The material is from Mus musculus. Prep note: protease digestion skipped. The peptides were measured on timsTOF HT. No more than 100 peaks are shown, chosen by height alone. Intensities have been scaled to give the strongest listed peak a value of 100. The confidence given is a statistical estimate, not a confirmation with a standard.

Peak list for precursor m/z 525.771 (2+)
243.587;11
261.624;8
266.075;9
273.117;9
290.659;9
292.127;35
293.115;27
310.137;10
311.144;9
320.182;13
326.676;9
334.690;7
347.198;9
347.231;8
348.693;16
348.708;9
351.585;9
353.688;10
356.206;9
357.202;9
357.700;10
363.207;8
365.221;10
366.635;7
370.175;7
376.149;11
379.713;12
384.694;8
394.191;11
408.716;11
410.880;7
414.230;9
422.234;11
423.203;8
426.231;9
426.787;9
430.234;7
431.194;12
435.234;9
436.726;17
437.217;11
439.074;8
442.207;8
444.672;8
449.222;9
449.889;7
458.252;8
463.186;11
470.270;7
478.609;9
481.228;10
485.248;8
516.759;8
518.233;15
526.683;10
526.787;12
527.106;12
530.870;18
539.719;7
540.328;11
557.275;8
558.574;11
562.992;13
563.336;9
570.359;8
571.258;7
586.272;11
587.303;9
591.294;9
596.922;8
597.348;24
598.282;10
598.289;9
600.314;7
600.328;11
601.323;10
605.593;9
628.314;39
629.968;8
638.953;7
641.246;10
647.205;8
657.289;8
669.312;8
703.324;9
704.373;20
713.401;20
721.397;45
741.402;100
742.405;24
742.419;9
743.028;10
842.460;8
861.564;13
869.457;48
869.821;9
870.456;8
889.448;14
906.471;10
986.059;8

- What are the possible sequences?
  GSGQARALQY
Match confidence: high

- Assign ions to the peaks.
  m/z 273.117: internal-SGQ
m/z 292.127: y2-H2O
m/z 293.115: y2-NH3
m/z 310.137: y2
m/z 426.231: b9-H2O++
m/z 435.234: b9++
m/z 516.759: parent-H2O++
m/z 557.275: b6
m/z 628.314: b7
m/z 704.373: y6-NH3
m/z 713.401: a8
m/z 721.397: y6
m/z 741.402: b8
m/z 742.405: b8 iso1
m/z 869.457: b9
m/z 870.456: b9 iso1
m/z 889.448: y8-NH3
m/z 906.471: y8

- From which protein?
  Peroxisomal bifunctional enzyme (Ehhadh, Q9DBM2), residues 259 to 268.